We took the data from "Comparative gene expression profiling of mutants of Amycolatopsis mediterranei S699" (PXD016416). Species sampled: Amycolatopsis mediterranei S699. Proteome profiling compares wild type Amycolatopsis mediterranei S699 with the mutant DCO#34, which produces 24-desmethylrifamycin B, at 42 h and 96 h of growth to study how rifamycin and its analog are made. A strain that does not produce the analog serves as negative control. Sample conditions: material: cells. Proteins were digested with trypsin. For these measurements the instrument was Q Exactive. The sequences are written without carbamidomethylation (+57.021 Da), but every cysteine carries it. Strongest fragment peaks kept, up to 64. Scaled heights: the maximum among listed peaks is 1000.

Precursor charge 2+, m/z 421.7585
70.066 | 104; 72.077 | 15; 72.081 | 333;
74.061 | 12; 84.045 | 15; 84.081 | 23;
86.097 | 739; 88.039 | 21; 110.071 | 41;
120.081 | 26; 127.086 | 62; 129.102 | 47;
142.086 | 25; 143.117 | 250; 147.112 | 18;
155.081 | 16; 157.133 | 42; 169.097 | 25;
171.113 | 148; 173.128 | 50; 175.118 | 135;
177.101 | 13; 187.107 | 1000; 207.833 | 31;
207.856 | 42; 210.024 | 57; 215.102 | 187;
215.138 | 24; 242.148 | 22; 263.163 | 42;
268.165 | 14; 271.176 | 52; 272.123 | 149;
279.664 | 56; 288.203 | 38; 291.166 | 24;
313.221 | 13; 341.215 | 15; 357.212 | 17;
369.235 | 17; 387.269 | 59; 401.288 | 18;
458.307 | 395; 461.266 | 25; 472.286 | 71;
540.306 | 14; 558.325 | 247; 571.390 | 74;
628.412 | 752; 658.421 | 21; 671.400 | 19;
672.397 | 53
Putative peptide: DVGIAVLR (99%)
Share of listed intensity explained: 77% | Backbone bonds with an ion: 6 of 7 | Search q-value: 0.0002 | Protein: Carbamoyl phosphate synthase large chain (carB, A0A9R0NVB2) | Location: 266-273 | Species: Amycolatopsis mediterranei | Neutral mass: 841.502 Da | Residues the ladder does not order: D1-V2
Explained peaks: 187.107 a2, 628.412 y6, 86.097 imm L/I, 458.307 y4, 72.081 imm V, 143.117 int. GI-CO, 215.102 b2, 272.123 b3, 171.113 int. GI, 175.118 y1, 571.390 y5, 387.269 y3, 271.176 y2-NH3, 288.203 y2, 242.148 int. GIA, 88.039 a1, 341.215 int. VGIA